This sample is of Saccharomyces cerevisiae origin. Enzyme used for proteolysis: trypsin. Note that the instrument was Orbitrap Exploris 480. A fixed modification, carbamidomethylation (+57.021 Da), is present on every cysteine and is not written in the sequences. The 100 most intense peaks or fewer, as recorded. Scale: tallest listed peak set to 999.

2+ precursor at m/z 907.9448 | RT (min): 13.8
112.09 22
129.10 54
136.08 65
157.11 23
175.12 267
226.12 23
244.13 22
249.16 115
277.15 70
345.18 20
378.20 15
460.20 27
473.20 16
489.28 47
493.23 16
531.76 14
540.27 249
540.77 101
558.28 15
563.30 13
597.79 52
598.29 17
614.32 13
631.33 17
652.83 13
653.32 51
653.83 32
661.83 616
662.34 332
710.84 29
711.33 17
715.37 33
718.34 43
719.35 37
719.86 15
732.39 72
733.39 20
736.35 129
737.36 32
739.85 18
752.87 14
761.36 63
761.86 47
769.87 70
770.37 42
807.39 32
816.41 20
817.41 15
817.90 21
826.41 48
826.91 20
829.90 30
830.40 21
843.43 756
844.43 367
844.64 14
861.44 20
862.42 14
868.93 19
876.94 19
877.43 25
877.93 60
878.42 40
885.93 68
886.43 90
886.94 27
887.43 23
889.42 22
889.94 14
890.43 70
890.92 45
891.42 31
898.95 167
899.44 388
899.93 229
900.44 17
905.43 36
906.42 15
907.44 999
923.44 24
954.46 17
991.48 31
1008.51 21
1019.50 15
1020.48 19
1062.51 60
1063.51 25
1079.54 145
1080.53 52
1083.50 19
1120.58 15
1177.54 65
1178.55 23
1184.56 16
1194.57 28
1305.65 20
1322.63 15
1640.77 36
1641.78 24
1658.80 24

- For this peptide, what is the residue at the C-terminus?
  It is arginine (R).

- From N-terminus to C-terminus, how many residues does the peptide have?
  14 residues.

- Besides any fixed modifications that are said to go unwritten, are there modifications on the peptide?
  Negative.

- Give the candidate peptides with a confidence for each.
  1) YLTDKDAFETHYRR (confident)

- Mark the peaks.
  112.09 is imm R-NH3, 136.08 is imm Y, 157.11 is y1-H2O, 175.12 is y1, 244.13 is internal-DK, 249.16 is a2, 277.15 is b2, 345.18 is internal-TDK, 378.20 is b3, 460.20 is internal-TDKD, 493.23 is b4, 531.76 is y8-NH3(2+), 540.27 is y8(2+), 540.77 is y8(2+) isotope, 597.79 is y9(2+), 598.29 is y9(2+) isotope, 614.32 is y4-NH3, 631.33 is y4, 652.83 is y10-H2O(2+), 653.32 is y10-NH3(2+), 653.83 is y10-NH3(2+) isotope, 661.83 is y10(2+), 662.34 is y10(2+) isotope, 710.84 is y11-NH3(2+), 715.37 is y5-NH3, 718.34 is b6-H2O, 719.35 is b6-H2O isotope, 732.39 is y5, 733.39 is y5 isotope, 736.35 is b6, 737.36 is b6 isotope, 761.36 is y12-NH3(2+), 761.86 is y12-NH3(2+) isotope, 769.87 is y12(2+), 770.37 is y12(2+) isotope, 807.39 is b7, 817.90 is y13-NH3(2+), 826.41 is y13(2+), 826.91 is y13(2+) isotope, 843.43 is y6-H2O, 844.43 is y6-H2O isotope, 861.44 is y6, 898.95 is p-H2O(2+), 899.44 is p-NH3(2+), 899.93 is p-NH3(2+) isotope, 954.46 is b8, 991.48 is y7-NH3, 1008.51 is y7, 1062.51 is y8-NH3, 1063.51 is y8-NH3 isotope, 1079.54 is y8, 1080.53 is y8 isotope, 1083.50 is b9, 1177.54 is y9-NH3, 1178.55 is y9-NH3 isotope, 1184.56 is b10, 1194.57 is y9, 1305.65 is y10-NH3, 1640.77 is b13

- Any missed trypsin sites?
  2 (after K5 and R13).

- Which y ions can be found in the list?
  y1, y4, y5, y6, y7, y8, y9, y10, y12 and y13.

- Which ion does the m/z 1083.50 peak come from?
  That's b9 at m/z 1083.50, in other words the first 9 residues (YLTDKDAFE), charge 1+.

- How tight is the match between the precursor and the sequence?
  Theoretical m/z = 907.9446, thus error = +0.2 ppm.